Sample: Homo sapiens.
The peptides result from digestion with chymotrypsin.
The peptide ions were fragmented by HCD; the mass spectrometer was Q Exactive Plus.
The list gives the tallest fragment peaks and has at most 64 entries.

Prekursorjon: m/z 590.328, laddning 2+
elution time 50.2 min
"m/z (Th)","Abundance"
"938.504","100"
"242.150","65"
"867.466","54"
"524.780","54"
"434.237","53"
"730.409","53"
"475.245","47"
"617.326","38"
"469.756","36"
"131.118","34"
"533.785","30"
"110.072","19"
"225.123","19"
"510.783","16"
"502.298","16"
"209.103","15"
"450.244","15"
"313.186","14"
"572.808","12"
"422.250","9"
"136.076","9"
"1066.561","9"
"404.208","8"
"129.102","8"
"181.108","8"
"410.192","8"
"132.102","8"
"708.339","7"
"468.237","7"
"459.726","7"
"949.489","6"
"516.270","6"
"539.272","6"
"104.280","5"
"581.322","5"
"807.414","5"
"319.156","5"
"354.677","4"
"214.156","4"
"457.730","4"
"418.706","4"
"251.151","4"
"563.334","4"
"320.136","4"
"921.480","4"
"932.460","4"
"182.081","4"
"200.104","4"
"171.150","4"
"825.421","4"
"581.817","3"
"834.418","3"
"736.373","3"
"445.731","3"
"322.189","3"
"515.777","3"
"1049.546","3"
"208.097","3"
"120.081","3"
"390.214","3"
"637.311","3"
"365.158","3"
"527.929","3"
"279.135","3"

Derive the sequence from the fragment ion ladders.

A neutral mass of 1178.641 Da follows from the precursor at m/z 590.328 with charge 2+.

y ladder (C-terminus first), start = water + proton (19.018):
y1 132.102: +113.084 = L/I
y? 502.298: +370.196 = a gap, not read here
y? 617.326: +115.028 = D
y? 730.409: +113.083 = L/I
y? 867.466: +137.057 = H
y? 938.504: +71.038 = A
y? 1066.561: +128.057 = Q
Remainder from the last y ion to MH+: 113.09 = L/I

For the b series, read from the N-terminus and start from a proton (1.007):
b2 242.150: +241.143 = a gap (could be L/I + Q, in either order)
b3 313.186: +71.036 = A
b4 450.244: +137.058 = H
b5 563.334: +113.090 = L/I
b? 949.489: +386.155 = a gap, not read here
MH+ less water exceeds the last b ion by 212.15, corresponding to a gap (could be L/I + V, in either order)

The complement of y 502.298 lies 271.13 from b 949.489: a gap (could be D + R, in either order)
The complement of y 132.102 lies 99.06 from b 949.489: V

So far the sequence reads LQAHLD(271.13 Da)VL, with masses in place of the unread parts. Any L could be I.

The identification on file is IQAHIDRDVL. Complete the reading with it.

RD weighs 271.128, for the gap of 271.13.
The peptide's calculated mass is 1178.641 Da.

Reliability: very strong
Fragment assignments:
938.504	y8
242.150	b2
867.466	y7
524.780	b9^2
434.237	y7^2
730.409	y6
475.245	b8^2
617.326	y5
469.756	y8^2
533.785	y9^2
110.072	imm H
225.123	b2-NH3
502.298	y4
209.103	int. AH
450.244	b4
313.186	b3
422.250	a4
1066.561	y9
181.108	int. AH-CO
132.102	y1
949.489	b8
516.270	b9-NH3^2
581.322	precursor-H2O^2
214.156	a2
251.151	int. HI
563.334	b5
921.480	y8-NH3
932.460	b8-NH3
200.104	int. QA
581.817	precursor-NH3^2
322.189	int. AHI
515.777	b9-H2O^2
1049.546	y9-NH3